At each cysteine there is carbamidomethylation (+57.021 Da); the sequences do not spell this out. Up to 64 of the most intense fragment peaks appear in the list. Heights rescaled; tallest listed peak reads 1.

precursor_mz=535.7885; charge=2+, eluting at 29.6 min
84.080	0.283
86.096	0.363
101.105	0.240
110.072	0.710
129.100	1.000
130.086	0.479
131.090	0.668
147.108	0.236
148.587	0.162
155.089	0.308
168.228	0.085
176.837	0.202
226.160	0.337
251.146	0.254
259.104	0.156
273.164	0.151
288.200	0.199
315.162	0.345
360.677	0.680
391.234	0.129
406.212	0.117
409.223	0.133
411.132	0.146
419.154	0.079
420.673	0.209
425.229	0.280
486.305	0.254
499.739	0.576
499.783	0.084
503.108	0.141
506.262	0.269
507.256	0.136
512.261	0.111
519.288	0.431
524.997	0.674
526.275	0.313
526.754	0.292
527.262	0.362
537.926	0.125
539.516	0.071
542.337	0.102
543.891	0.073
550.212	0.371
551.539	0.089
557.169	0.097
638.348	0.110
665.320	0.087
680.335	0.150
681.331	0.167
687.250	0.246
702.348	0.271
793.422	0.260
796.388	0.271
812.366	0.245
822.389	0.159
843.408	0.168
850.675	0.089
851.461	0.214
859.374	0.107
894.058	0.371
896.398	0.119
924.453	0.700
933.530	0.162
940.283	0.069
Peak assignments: 391.234 is y(3), 506.262 is y(4), 315.162 is b(3), 680.335 is b(6), 793.422 is b(7), 924.453 is b(8), 129.100 is y(1)-18, 130.086 is y(1)-17, 101.105 is a(1), 527.262 is prec-17(2+), 84.080 is K-17 immonium, 86.096 is L/I immonium, 110.072 is H immonium
Peptide call: KGEHLDIMK
ID confidence: good
PTMs: none; Chemical formula: C46H79N13O14S; Bond coverage: 5 of 8; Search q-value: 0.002; Observed mass: 1069.562 Da; Termini: one end was not made by the enzyme

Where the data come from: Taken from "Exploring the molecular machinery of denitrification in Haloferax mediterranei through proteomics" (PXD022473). The sample was prepared from Haloferax mediterranei ATCC 33500. Experimental condition: strain: R-4 (ATCC 33500); material: membrane fraction (detergent micelles); genotype: wild type; treatment: anaerobic with 50 mM nitrate (denitrifying); time: 6 days anaerobic incubation; medium: 20% salt water with 0.5% yeast extract; extract: Triton X-100 solubilised membrane proteins; method: reversed-phase peptide LC, positive ESI QTOF, Auto MS/MS. Protease for the digest: trypsin. Fragmentation was carried out by CID.